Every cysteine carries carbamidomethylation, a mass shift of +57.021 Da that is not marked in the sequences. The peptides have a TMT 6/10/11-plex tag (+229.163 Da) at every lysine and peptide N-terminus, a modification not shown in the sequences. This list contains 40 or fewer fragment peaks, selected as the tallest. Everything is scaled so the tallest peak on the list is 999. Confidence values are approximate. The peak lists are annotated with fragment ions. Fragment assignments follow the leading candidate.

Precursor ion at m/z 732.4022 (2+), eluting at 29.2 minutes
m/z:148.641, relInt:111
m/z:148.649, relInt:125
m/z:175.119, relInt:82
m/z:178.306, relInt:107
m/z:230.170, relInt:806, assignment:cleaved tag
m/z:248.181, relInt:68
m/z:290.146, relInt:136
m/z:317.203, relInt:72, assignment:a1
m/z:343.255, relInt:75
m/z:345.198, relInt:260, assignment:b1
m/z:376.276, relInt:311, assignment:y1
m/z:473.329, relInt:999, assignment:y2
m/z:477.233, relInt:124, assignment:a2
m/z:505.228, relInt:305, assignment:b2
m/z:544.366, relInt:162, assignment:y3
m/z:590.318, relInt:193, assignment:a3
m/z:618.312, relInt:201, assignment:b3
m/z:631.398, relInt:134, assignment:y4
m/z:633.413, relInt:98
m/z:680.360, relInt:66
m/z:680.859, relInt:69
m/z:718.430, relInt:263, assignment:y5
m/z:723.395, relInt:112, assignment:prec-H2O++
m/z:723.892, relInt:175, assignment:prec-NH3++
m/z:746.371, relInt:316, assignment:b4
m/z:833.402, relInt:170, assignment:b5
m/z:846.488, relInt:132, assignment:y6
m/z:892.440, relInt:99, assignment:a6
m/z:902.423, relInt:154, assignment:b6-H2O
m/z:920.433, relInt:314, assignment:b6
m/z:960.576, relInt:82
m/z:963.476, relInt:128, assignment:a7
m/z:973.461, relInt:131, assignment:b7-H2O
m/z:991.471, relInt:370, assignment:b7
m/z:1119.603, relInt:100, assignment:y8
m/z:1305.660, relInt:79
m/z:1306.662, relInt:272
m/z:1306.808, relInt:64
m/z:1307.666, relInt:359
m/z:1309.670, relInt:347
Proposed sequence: DCLQSSAPK
Confidence in the match: 99%
Mods: only the fixed ones
Chemical formula: C56[13C]8H108N14[15N]2O20S
Monoisotopic mass: 1462.7856 Da
Bond coverage: 8 of 8
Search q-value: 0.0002
Precursor neutral mass: 1462.790 Da
Stretches of unproven order: none

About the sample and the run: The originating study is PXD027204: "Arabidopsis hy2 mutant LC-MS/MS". The material is from Arabidopsis thaliana. Sample conditions: strain: Col-4; material: seedlings; genotype: wild type; medium: half-strength Murashige and Skoog, 1% sucrose, agar; fraction: 5. enzyme=trypsin. Tandem mass spectra were obtained on Orbitrap Fusion Lumos by means of HCD fragmentation.